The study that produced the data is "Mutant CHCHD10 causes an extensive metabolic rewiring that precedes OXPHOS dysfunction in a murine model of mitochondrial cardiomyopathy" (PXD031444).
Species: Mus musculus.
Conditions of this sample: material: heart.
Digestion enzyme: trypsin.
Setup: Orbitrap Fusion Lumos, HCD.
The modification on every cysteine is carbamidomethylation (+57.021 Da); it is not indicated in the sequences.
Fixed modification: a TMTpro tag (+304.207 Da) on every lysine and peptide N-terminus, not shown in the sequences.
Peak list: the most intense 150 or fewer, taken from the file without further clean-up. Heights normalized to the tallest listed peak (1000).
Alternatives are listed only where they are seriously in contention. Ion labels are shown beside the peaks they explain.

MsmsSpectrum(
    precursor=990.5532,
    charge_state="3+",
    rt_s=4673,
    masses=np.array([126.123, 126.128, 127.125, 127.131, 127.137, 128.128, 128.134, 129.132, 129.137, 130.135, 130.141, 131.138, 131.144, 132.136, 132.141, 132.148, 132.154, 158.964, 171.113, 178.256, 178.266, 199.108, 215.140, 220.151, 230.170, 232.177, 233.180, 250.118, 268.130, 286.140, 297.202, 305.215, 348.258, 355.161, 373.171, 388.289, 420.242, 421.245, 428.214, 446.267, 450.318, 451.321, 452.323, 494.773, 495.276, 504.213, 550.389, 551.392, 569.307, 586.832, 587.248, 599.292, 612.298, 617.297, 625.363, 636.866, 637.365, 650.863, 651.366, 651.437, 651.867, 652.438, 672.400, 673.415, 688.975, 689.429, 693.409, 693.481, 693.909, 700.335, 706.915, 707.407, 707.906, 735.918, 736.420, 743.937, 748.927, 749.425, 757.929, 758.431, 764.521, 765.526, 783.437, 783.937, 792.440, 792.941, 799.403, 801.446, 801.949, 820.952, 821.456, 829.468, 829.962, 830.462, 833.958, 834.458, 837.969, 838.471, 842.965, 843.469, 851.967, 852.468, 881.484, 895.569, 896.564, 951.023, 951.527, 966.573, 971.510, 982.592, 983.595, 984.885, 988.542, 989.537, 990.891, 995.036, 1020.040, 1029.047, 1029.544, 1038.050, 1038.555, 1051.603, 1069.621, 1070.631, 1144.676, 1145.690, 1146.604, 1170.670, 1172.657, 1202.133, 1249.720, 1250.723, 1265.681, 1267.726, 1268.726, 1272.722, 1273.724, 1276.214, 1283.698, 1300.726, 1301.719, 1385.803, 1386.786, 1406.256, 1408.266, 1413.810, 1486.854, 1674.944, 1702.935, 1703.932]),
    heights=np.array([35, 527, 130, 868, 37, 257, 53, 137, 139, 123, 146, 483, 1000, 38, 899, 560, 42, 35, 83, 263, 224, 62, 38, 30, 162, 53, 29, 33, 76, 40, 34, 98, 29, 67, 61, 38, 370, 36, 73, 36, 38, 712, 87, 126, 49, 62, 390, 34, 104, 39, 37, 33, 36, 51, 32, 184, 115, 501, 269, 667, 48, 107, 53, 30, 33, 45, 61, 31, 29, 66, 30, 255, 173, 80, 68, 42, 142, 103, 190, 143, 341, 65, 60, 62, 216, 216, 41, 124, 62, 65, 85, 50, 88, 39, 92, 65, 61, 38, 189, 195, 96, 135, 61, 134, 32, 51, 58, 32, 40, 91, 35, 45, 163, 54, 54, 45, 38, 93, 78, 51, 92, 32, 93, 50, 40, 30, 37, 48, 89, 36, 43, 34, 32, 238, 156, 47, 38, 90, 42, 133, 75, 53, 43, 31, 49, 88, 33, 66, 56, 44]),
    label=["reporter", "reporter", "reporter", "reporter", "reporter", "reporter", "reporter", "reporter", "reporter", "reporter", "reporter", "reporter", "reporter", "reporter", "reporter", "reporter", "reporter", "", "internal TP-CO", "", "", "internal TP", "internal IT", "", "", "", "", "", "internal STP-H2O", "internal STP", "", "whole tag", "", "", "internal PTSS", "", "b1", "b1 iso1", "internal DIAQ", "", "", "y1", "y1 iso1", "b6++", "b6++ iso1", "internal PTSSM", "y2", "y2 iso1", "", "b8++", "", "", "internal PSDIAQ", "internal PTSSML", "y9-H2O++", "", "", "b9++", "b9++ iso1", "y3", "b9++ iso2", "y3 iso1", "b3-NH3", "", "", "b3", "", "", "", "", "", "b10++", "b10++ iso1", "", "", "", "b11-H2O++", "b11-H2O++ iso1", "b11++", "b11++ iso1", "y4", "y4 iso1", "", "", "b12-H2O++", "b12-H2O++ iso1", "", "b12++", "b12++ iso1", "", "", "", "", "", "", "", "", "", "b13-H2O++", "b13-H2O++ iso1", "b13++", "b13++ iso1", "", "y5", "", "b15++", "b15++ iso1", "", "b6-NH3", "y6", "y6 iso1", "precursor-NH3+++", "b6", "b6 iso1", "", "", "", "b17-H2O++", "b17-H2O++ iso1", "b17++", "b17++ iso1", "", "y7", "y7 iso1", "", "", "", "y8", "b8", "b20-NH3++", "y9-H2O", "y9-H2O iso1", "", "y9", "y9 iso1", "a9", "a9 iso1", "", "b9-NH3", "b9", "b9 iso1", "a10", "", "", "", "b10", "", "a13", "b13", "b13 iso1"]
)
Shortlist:
1. DIRPSDIAQITSTPTSSMLTVK: 99%
Mods: only the fixed ones | Chemical formula: C116[13C]14H223N29[15N]4O42S | Monoisotopic mass: 2968.6400 Da | Share of listed intensity explained: 81% | Bonds covered: 17 of 21 | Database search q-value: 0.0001 | From protein: Titin (Ttn, A2ASS6) | Organism: Mus musculus | Neutral mass: 2968.638 Da | Order not fixed by the main ion series: I2-R3, P4-D6, I7-A8